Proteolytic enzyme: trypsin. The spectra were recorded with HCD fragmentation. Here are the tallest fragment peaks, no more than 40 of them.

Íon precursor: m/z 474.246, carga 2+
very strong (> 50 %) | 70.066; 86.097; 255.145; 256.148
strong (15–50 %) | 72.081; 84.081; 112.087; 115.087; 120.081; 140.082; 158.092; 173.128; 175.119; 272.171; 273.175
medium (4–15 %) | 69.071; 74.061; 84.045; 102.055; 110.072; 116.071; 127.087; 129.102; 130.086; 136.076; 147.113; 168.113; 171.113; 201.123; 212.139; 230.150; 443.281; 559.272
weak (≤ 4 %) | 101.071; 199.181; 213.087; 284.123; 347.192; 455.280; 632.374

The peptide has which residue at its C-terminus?
That is lysine (K).

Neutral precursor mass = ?
It is 946.477 Da, since (m/z − 1.00728) × 2 gives that value.

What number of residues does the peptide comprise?
9 amino acid residues.

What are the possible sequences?
IGAFPDAEK
Conf.: strong, 95%

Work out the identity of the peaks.
y1 at 147.113, y3 at 347.192, y5 at 559.272, b2 at 171.113, y1-H2O at 129.102, y1-NH3 at 130.086, int(PDA) at 284.123, imm(P) at 70.066, imm(E-H2O) at 84.045, imm(K-NH3) at 84.081, imm(L/I) at 86.097, imm(E) at 102.055, imm(F) at 120.081

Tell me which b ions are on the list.
b2.